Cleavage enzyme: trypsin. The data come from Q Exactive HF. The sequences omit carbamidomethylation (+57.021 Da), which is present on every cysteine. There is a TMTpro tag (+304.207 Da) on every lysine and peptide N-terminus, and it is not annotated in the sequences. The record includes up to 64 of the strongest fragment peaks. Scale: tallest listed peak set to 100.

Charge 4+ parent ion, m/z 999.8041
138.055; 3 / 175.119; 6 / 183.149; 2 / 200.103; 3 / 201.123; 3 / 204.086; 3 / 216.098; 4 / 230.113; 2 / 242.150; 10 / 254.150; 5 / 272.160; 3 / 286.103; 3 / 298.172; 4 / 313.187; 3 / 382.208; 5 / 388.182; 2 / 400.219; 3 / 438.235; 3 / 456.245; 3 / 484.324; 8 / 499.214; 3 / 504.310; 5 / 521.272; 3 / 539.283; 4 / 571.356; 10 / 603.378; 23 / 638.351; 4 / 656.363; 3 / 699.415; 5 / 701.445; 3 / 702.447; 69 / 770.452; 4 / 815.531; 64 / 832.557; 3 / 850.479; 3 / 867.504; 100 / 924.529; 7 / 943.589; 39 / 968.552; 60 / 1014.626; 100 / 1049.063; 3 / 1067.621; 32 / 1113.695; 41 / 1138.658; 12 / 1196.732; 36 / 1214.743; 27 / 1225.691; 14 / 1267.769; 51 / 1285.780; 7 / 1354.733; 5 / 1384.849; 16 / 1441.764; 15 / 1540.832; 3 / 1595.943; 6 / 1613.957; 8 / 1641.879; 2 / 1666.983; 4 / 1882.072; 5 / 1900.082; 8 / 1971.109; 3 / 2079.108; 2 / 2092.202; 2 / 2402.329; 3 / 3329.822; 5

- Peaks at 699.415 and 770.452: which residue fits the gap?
  The gap comes to 71.037. The residue that fits is alanine (A), residue mass 71.037.

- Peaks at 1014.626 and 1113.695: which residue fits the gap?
  The gap equals 99.069 and corresponds to valine (V), which has a residue mass of 99.068.

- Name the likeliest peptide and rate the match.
  AQVVLQAVTAVQTANTPLSGTTVSESAVTPAQSPVLR (near certain, 99%)

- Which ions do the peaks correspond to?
  y1+ at 175.119, int QA at 200.103, int VT at 201.123, int NT at 216.098, int QT at 230.113, int LQ at 242.150, int AVT-H2O at 254.150, int AVT at 272.160, int LQA at 313.187, int TANT at 388.182, int QAVT at 400.219, int PLSGT at 456.245, y4+ at 484.324, b2+ at 504.310, y5+ at 571.356, b3+ at 603.378, y6+ at 699.415, b4+ at 702.447, y7+ at 770.452, b5+ at 815.531, y8-NH3+ at 850.479, y8+ at 867.504, b6+ at 943.589, y9+ at 968.552, b7+ at 1014.626, y21++ at 1049.063, y10+ at 1067.621, b8+ at 1113.695, y11+ at 1138.658, b9-H2O+ at 1196.732, b9+ at 1214.743, y12+ at 1225.691, b10-H2O+ at 1267.769, b10+ at 1285.780, y13+ at 1354.733, b11+ at 1384.849, y14+ at 1441.764, y15+ at 1540.832, b13-H2O+ at 1595.943, b13+ at 1613.957, y16+ at 1641.879, b14-H2O+ at 1666.983, b16-H2O+ at 1882.072, b16+ at 1900.082, y21-H2O+ at 2079.108, b18-H2O+ at 2092.202